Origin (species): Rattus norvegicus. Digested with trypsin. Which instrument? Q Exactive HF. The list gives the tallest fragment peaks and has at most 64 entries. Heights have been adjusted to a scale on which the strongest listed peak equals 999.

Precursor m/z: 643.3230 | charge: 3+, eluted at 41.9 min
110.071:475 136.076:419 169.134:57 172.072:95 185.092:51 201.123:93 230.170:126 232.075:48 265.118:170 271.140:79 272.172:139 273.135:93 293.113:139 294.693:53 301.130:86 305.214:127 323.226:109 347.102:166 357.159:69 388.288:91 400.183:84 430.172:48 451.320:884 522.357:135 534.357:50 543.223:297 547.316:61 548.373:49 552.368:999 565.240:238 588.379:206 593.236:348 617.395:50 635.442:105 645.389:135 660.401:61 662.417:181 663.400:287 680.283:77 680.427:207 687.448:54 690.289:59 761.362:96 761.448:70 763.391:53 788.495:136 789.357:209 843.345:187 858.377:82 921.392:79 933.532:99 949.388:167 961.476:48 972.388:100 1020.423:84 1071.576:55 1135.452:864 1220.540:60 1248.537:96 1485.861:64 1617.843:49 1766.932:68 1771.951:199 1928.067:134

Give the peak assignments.
mz,ion
451.320,y(1) +K[+304.2071]
552.368,y(2) +T
680.427,y(3) +Q
293.113,b(2) +YE
593.236,b(4) +YH
690.289,b(5) +P
789.357,b(6) +V
949.388,b(7) +C[+57.0215]
1020.423,b(8) +A
1135.452,b(9) +D
1248.537,b(10) +L
534.357,y(2)-H2O
662.417,y(3)-H2O
663.400,y(3)-NH3
1617.843,y(11)-H2O
680.283,b(11)-NH3^2
265.118,a(2)
565.240,a(4)
761.362,a(6)
921.392,a(7)
1220.540,a(10)
232.075,internal-C[+57.0215]A
273.135,internal-YH-CO
301.130,internal-YH
347.102,internal-C[+57.0215]AD
357.159,internal-PVC[+57.0215]
430.172,internal-EYH
543.223,internal-PVC[+57.0215]AD
110.071,immonium H
136.076,immonium Y
305.214,intact tag

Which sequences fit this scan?
- YEYHPVC[+57.0215]ADLQTK[+304.2071] (near certain)

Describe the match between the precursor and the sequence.
The mass error is +0.1 ppm, as the calculated m/z is 643.3230.

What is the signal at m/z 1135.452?
The signal at m/z 1135.452 corresponds to b(9), namely the first 9 residues (YEYHPVCAD), charge 1+.

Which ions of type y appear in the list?
y1, y2 and y3.